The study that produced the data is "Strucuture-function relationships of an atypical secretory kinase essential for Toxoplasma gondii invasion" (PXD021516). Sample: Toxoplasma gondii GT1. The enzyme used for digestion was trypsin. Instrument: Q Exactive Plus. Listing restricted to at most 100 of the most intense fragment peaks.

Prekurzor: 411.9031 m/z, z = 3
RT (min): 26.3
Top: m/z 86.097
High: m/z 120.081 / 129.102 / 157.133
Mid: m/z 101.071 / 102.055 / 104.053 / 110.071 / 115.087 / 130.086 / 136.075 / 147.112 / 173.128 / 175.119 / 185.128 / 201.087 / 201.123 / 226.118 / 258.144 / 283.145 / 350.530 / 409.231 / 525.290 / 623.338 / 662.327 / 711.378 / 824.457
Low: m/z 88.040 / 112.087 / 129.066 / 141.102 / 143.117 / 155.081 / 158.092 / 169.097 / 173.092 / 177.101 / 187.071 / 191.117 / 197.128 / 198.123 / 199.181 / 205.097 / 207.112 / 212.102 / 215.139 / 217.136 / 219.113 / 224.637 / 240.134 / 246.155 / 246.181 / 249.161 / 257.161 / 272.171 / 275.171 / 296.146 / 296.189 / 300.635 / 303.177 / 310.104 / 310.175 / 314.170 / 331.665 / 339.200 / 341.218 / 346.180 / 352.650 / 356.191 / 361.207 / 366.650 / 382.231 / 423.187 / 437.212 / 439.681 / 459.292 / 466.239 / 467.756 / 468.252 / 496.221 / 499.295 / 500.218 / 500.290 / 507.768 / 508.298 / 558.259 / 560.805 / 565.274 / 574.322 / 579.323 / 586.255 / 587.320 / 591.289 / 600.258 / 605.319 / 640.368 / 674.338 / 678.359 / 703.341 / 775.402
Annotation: y1 +K (147.112) | y2 +Q (275.171) | y4 +AI (459.292) | y5 +D (574.322) | y6 +H (711.378) | y6²⁺ (356.191) | y7 +I (824.457) | y9²⁺ +PQ (525.290) | y9³⁺ (350.530) | y10²⁺ +A (560.805) | b2 +LA (185.128) | b7 (775.402) | y1-H2O (129.102) | y1-NH3 (130.086) | y2-H2O (257.161) | y2-NH3 (258.144) | y8-H2O²⁺ (467.756) | y8-NH3²⁺ (468.252) | a2 (157.133) | internal-PQI (339.200) | internal-IHDA (437.212) | internal-PQIHD (591.289) | internal-PQIHDA (662.327) | L/I immonium (86.097) | D immonium (88.040) | Q immonium (101.071) | H immonium (110.071)
Top candidate: LAPQIHDAIQK
Chance of being right: 0.99
Precursor error: -0.2 ppm | Intensity explained: 49% | Bond coverage: 8 of 10 | Source protein: RuvB-like helicase (TGGT1_219590, S7V1Q8) | Protein positions: 209-219 | Protein's organism: Toxoplasma gondii | Stretches of unproven order: P3-Q4, A8-I9